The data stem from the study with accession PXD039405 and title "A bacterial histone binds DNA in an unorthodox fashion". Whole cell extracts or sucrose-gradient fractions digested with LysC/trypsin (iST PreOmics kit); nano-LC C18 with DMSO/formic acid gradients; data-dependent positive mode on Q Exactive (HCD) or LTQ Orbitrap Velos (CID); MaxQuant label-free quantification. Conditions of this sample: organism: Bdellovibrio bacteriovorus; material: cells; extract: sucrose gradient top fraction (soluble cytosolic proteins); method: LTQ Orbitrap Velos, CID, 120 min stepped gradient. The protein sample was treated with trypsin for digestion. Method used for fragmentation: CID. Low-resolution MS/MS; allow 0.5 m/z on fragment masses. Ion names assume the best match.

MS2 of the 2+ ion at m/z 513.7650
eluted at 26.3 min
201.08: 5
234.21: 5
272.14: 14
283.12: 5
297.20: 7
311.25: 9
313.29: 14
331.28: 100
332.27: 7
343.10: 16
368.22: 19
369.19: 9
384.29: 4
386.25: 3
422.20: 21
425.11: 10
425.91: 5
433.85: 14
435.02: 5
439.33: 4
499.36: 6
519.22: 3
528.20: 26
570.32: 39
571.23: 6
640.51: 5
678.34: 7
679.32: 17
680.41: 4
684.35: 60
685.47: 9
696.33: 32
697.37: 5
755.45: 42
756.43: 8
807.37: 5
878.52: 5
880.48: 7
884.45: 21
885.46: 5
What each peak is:
234.21 → y2 +SK
331.28 → y3 +P
499.36 → y5 +PA
570.32 → y6 +A
684.35 → y7 +N
755.45 → y8 +A
884.45 → y9 +E
272.14 → b3 +AAE
343.10 → b4 +A
528.20 → b6 +NA
696.33 → b8 +PA
880.48 → b10 +PS
384.29 → y4-18
433.85 → y9-18^2
439.33 → b5-18
678.34 → b8-18
679.32 → b8-17
571.23 → y6 iso1
680.41 → b8-17 iso1
685.47 → y7 iso1
697.37 → b8 iso1
756.43 → y8 iso1
885.46 → y9 iso1
ID: AAEANAPAPSK
P(correct): 99%
Elemental formula: C43H71N13O16
Matched intensity: 77%
Backbone bonds with an ion: 8 of 10
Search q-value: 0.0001
Observed mass: 1025.515 Da